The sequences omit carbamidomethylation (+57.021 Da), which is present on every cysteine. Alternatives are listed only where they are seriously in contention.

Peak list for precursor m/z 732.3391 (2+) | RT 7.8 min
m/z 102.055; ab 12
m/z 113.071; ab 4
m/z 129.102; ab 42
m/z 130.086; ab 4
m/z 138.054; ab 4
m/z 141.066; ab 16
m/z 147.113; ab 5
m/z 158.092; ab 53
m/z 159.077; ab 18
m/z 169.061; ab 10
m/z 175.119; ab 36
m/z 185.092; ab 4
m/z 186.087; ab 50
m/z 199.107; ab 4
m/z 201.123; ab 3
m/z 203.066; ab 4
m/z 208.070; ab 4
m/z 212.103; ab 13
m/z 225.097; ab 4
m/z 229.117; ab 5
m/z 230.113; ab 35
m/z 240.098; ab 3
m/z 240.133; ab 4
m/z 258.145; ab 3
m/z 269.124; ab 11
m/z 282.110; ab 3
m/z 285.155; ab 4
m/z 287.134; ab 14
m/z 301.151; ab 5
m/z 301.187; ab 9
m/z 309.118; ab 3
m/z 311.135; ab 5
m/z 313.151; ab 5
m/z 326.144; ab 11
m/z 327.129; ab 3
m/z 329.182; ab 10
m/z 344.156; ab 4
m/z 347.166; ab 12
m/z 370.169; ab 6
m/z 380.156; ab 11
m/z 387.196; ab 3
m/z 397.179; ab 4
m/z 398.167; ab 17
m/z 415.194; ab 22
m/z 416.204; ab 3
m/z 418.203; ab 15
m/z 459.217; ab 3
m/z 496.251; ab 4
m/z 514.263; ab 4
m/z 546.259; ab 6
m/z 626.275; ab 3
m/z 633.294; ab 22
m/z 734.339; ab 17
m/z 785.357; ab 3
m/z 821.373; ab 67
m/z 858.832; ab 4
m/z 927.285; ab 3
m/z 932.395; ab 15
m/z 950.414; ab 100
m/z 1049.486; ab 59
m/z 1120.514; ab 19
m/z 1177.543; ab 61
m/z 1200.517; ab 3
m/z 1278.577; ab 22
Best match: NATGAVESTSQAGDR
Certainty: 99%
Also possible: none
Molecular formula: C56H94N20O26; Theoretical neutral mass: 1462.6648 Da; Matched intensity: 84%; Bonds covered: 12 of 14; Taxon: Homo sapiens; Observed mass: 1462.664 Da; Order not fixed by the main ion series: N1-A2, G13-D14
Peak labels:
175.119 y1
347.166 y3
418.203 y4
546.259 y5
633.294 y6
734.339 y7
821.373 y8
950.414 y9
1049.486 y10
1120.514 y11
1177.543 y12
1278.577 y13
186.087 b2
287.134 b3
344.156 b4
415.194 b5
514.263 b6
932.395 y9-H2O
169.061 b2-NH3
269.124 b3-H2O
326.144 b4-H2O
327.129 b4-NH3
397.179 b5-H2O
398.167 b5-NH3
496.251 b6-H2O
626.275 b7-NH3
158.092 a2
387.196 a5
141.066 int(TG-H2O)
159.077 int(TG)
201.123 int(VE-CO)
212.103 int(ATG-H2O)
229.117 int(VE)
230.113 int(ATG)
301.151 int(ATGA)
329.182 int(TGAV)
102.055 imm(E)

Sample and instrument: The sample is from Homo sapiens. The sample: run type: fraction series; material: post-mortem brain tissue; clinical group: dementia; fraction: ERLIC fraction 17. Precursor fragmentation: HCD.